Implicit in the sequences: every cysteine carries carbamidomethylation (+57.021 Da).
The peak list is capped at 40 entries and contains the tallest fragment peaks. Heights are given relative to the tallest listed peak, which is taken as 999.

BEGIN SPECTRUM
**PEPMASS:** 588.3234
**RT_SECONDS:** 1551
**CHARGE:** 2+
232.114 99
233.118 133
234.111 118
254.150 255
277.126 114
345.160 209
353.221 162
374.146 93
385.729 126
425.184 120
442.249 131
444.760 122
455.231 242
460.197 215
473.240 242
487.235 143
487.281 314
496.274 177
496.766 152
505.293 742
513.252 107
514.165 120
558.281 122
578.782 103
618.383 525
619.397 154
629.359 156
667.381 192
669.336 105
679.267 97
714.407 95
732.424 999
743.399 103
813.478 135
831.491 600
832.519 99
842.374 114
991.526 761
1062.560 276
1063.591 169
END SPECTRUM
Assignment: LACVNISASLK [confident]
Modifications: only the fixed ones; Elemental formula: C50H90N14O16S; Monoisotopic mass: 1174.6380 Da; Explained intensity: 57%; Cleavages seen: 6 of 10; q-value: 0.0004; Observed mass: 1174.632 Da; Residues the ladder does not order: S7-K11
Interpreted peaks: y_7 (732.424) | y_9 (991.526) | y_5 (505.293) | y_8 (831.491) | y_6 (618.383) | y_5-H2O (487.281) | y_10 (1062.560) | b_3 (345.160) | y_9^2+ (496.274) | internal CVNI (487.235) | y_8-H2O (813.478) | b_5 (558.281) | y_7-H2O (714.407)

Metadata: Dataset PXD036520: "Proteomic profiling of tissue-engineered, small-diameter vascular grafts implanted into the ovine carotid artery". The material is from Ovis aries. Proteomic profiling of biodegradable small-diameter tissue-engineered vascular grafts explanted from the sheep carotid artery after long-term implantation, to find molecular signatures of graft remodelling or failure. Grafts are compared with intact contralateral carotid arteries from the same animals. Protease used: trypsin. MS used: timsTOF Pro.